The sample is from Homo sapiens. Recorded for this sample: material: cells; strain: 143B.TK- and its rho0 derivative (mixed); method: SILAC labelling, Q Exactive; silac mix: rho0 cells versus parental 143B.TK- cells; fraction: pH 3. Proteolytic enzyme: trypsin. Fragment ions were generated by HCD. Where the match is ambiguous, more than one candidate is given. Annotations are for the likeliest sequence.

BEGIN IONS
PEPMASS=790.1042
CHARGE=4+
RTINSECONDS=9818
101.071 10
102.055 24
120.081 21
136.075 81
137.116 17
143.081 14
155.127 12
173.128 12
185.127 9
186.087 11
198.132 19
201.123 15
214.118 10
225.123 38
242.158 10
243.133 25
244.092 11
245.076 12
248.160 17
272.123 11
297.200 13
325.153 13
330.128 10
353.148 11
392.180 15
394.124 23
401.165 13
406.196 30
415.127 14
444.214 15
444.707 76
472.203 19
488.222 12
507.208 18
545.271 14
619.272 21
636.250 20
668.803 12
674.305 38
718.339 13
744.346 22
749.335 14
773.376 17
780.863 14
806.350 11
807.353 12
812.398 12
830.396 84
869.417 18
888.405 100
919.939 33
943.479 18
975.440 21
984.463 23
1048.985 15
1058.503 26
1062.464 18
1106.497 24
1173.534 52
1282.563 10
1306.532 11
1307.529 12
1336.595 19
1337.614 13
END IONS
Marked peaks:
- y15++, 919.939
- y18++, 1106.497
- Imm-E, 102.055
- y16++, 984.463
- Imm-F, 120.081
- y14++, 869.417
- y2, 248.160
- y17++, 1048.985
- b4-NH3, 415.127
- b2, 186.087
- a1, 101.071
Proposed peptide: QGMDLSANQDEETDQETFQLEIDRDTK picked at isotope +1
Match confidence: 90%
Competing matches: none close
Chemical formula: C128H202N36O55S; Monoisotopic mass: 3155.3837 Da; Bond coverage: 7 of 26; Protein: Fascin (FSCN1, Q16658); Location: 277-303; Taxon: Homo sapiens; Measured neutral mass: 3156.388 Da (M+1 peak)